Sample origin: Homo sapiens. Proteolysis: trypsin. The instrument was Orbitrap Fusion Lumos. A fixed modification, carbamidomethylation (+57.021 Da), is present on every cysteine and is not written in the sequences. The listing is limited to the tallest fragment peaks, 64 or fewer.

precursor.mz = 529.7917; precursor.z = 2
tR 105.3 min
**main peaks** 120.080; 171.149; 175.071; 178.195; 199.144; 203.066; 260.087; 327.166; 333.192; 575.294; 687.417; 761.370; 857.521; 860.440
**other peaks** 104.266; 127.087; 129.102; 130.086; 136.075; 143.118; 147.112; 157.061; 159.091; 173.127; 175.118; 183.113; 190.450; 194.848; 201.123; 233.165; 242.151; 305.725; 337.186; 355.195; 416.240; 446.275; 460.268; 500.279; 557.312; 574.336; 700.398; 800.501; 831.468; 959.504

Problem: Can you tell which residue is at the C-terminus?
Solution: R = arginine.

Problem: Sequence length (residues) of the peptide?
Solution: 8 amino acid residues.

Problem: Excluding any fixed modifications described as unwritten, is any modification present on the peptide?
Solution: None.

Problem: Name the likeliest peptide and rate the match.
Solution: VVVWDWVR
Probability correct: 99%

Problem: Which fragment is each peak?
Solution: y6 at 860.44 | y5 at 761.37 | a2 at 171.15 | b2 at 199.14 | y4 at 575.29 | y3 at 460.27 | y7 at 959.50 | y1 at 175.12 | W immonium at 159.09
Another precursor seems to contribute: SDGLLQLWK (2+), giving y1 at 147.11 | b2 at 203.07 | b3 at 260.09 | y2 at 333.19 | y3 at 446.28 | y4 at 574.34 | y5 at 687.42 | y6 at 800.50 | y7 at 857.52